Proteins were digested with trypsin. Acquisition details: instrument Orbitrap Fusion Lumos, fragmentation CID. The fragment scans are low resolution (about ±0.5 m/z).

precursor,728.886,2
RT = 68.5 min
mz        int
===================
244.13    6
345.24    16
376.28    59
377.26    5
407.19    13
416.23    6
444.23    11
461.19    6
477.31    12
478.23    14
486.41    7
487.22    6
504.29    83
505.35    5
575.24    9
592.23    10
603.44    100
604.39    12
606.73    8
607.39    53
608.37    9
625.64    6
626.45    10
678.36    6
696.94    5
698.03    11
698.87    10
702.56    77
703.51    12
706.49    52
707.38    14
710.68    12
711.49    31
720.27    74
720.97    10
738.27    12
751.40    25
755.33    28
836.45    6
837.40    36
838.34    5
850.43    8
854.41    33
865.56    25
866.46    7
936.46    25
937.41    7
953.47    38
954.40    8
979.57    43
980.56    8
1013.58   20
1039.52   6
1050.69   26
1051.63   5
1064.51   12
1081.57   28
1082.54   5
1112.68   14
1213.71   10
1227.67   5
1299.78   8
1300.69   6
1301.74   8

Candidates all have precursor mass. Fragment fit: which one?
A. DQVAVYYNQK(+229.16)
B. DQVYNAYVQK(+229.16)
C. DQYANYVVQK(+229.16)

DQYANYVVQK(+229.16), listed as C. Matched ions (b and y): 7 for A, 10 for B and 17 for C.

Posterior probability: 0.99
Marked peaks: b2 at 244.13, y1 at 376.28, y1 M+1 at 377.26, b3 at 407.19, b4-NH3 at 461.19, b4 at 478.23, y2-H2O at 486.41, y2 at 504.29, y2 M+1 at 505.35, b5-NH3 at 575.24, b5 at 592.23, y3 at 603.44, y3 M+1 at 604.39, y8++ at 607.39, y4 at 702.56, y4 M+1 at 703.51, prec-H2O++ at 720.27, b6-NH3 at 738.27, b6 at 755.33, b7-H2O at 836.45, b7-NH3 at 837.40, b7-NH3 M+1 at 838.34, b7 at 854.41, y5 at 865.56, y5 M+1 at 866.46, b8-NH3 at 936.46, b8-NH3 M+1 at 937.41, b8 at 953.47, b8 M+1 at 954.40, y6 at 979.57, y6 M+1 at 980.56, y7 at 1050.69, y7 M+1 at 1051.63, b9-NH3 at 1064.51, b9 at 1081.57, b9 M+1 at 1082.54, y8 at 1213.71